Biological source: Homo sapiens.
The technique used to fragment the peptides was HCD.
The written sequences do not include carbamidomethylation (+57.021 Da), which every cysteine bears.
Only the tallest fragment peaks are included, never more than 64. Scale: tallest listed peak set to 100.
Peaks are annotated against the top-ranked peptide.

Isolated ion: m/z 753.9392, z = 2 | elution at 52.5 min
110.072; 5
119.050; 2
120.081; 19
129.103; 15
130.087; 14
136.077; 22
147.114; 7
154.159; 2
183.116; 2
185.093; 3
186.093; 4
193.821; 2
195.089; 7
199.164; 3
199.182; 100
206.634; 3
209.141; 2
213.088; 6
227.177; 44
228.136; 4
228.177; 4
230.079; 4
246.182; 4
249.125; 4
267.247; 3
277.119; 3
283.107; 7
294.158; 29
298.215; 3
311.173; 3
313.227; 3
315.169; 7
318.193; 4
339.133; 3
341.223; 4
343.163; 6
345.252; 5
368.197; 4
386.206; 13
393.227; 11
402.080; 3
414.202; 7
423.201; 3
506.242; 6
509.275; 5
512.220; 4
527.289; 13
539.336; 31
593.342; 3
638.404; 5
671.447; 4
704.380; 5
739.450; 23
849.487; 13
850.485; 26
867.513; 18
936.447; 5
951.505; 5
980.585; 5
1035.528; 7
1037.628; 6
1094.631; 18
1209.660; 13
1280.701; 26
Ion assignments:
- y1+ +K, 147.114
- y2+ +V, 246.182
- y3+ +V, 345.252
- y5+ +GH, 539.336
- y6+ +V, 638.404
- y7+ +T, 739.450
- y8+ +Q, 867.513
- y9+ +I, 980.585
- y10+ +G, 1037.628
- y11+ +G, 1094.631
- y12+ +D, 1209.660
- y13+ +A, 1280.701
- b2+ +II, 227.177
- b3+ +A, 298.215
- b6+ +DGG, 527.289
- y1-H2O+, 129.103
- y1-NH3+, 130.087
- y8-H2O+, 849.487
- y8-NH3+, 850.485
- b6-H2O+, 509.275
- b10-NH3+, 951.505
- a2+, 199.182
- internal GH, 195.089
- internal GGI, 228.136
- internal DGG, 230.079
- internal VGH, 294.158
- internal DGGI, 343.163
- internal QTVG, 386.206
- internal VGHV, 393.227
- Imm-H, 110.072
Proposed peptides:
- IIADGGIQTVGHVVK	almost certain
Elemental formula: C67H115N19O20
Calculated mass: 1505.8566 Da
Cleavages seen: 12 of 14
Order not shown by the fragments: G11-H12